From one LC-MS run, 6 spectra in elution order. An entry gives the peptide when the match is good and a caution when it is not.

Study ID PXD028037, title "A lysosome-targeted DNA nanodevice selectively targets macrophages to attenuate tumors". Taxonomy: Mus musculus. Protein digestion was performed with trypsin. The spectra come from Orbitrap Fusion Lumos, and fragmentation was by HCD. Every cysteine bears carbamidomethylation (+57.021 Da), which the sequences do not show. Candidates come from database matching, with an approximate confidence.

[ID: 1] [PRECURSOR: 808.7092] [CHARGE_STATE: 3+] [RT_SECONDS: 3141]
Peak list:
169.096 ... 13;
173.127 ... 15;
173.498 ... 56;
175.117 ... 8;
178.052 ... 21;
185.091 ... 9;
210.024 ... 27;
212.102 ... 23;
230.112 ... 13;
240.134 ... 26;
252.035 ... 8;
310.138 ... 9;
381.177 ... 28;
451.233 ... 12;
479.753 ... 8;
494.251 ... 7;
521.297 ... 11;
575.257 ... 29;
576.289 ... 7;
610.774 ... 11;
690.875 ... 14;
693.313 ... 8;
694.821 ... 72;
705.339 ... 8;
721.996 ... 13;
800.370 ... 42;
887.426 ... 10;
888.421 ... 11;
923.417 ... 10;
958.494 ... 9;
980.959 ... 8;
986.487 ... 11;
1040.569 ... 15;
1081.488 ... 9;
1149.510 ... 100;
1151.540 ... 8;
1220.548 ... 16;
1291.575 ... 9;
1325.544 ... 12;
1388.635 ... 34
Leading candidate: PAAGCSLEHLPSRWTLDQECP, likely
Identified fragments:
* 1291.575 = y10
* 1388.635 = y11
* 694.821 = y11++
* 169.096 = b2
* 240.134 = b3
* 923.417 = b9

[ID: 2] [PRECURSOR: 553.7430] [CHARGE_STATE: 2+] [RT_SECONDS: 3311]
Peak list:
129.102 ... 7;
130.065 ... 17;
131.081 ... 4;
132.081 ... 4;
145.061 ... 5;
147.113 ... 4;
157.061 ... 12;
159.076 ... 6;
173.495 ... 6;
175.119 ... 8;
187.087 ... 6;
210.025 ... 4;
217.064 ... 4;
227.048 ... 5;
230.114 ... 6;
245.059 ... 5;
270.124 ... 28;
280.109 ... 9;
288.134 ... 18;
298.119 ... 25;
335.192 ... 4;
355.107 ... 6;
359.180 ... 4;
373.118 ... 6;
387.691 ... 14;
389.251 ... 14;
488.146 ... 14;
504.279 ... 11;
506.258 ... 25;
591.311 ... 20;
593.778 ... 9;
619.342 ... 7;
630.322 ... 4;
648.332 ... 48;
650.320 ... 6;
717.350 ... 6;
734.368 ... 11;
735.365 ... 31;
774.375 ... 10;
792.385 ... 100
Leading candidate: unknown

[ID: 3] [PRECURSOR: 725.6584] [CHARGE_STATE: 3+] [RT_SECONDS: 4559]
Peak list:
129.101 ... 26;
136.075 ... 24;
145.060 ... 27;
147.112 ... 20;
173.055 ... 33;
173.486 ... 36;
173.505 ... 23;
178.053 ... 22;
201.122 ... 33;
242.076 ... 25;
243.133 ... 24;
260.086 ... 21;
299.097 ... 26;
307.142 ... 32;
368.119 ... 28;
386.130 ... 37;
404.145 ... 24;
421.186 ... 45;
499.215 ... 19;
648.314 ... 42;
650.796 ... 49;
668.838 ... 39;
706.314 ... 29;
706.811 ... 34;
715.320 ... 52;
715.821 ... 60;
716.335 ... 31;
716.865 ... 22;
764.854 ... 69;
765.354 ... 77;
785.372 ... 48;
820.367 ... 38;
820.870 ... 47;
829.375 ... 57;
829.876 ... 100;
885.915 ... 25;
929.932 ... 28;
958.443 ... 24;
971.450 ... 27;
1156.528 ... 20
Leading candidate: DGSGSIEVEGSGQWHNINCK selected as M+1, near certain
Formula: C89H136N28O34S
Protein: Myeloid cell nuclear differentiation antigen-like protein (Mndal, D0QMC3)
Taxon: Mus musculus
Identified fragments:
* 147.112 = y1
* 307.142 = y2
* 421.186 = y3
* 648.314 = y5
* 785.372 = y6
* 971.450 = y7
* 1156.528 = y9
* 650.796 = y11++
* 715.320 = y12++
* 764.854 = y13++
* 829.375 = y14++
* 885.915 = y15++
* 173.055 = b2
* 260.086 = b3
* 404.145 = b5
* 129.101 = y1-H2O
* 706.314 = y12-H2O++
* 706.811 = y12-NH3++
* 820.367 = y14-H2O++
* 820.870 = y14-NH3++
* 242.076 = b3-H2O
* 299.097 = b4-H2O
* 386.130 = b5-H2O
* 499.215 = b6-H2O
* 145.060 = a2
* 201.122 = internal SI
* 243.133 = internal IE
* 715.821 = y12++ 13C
* 765.354 = y13++ 13C
* 829.876 = y14++ 13C

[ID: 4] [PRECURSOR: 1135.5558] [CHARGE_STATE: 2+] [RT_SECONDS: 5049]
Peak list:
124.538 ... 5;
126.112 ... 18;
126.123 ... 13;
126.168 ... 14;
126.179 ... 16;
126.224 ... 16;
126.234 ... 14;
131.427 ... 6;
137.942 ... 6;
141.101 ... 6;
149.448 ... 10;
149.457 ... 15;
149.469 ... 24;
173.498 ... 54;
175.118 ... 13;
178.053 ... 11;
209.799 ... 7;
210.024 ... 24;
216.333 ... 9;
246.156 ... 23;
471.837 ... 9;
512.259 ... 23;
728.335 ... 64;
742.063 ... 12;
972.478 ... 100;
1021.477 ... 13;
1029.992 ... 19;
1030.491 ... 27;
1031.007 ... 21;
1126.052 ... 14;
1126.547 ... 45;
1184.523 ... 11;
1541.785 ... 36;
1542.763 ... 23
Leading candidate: IPDVQYVNRPFPDSEHEAR selected as M+1, very likely
Formula: C100H149N29O32
Protein: Cis-aconitate decarboxylase (Acod1, P54987)
Taxon: Mus musculus
Identified fragments:
* 175.118 = y1
* 246.156 = y2
* 512.259 = y4
* 728.335 = y6
* 1184.523 = y10
* 972.478 = y16++
* 1029.992 = y17++
* 1541.785 = b13
* 1021.477 = y17-NH3++
* 1126.052 = prec-H2O++
* 1126.547 = prec-NH3++
* 1030.491 = y17++ 13C

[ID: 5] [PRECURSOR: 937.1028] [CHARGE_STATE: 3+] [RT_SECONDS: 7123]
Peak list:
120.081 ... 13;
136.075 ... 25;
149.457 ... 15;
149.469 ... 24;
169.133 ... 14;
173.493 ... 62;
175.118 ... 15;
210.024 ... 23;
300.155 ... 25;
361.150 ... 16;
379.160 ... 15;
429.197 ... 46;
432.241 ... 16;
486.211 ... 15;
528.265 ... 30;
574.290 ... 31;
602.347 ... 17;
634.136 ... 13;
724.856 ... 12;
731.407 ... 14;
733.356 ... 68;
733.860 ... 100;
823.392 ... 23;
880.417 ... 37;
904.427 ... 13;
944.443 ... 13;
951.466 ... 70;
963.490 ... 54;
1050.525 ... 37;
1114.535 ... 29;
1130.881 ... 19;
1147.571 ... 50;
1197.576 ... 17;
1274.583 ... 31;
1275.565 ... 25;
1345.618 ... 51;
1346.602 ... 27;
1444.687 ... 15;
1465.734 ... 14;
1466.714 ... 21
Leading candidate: LGSTFSLDTSMTMNSSPVAGPESEHPK selected as M+2, toss-up
Identified fragments:
* 823.392 = y7
* 880.417 = y8
* 951.466 = y9
* 1050.525 = y10
* 1147.571 = y11
* 574.290 = y11++
* 1275.565 = y24++
* 904.427 = b9-H2O
* 120.081 = immonium F

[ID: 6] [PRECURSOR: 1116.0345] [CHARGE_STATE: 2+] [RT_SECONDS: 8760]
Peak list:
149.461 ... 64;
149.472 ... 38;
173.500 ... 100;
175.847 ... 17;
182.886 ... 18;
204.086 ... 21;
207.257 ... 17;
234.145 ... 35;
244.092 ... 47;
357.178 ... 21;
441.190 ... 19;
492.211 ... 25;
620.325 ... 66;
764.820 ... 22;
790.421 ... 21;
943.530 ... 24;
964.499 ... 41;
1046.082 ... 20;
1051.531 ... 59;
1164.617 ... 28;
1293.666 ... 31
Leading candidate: QDLTSFNMELSSSGISADLSK selected as M+1, very likely
Formula: C93H152N24O37S
Protein: Integrin alpha-L (Itgal, P24063)
Taxon: Mus musculus
Identified fragments:
* 234.145 = y2
* 620.325 = y6
* 790.421 = y8
* 964.499 = y10
* 1051.531 = y11
* 1164.617 = y12
* 1293.666 = y13
* 244.092 = b2
* 357.178 = b3
* 441.190 = b4-NH3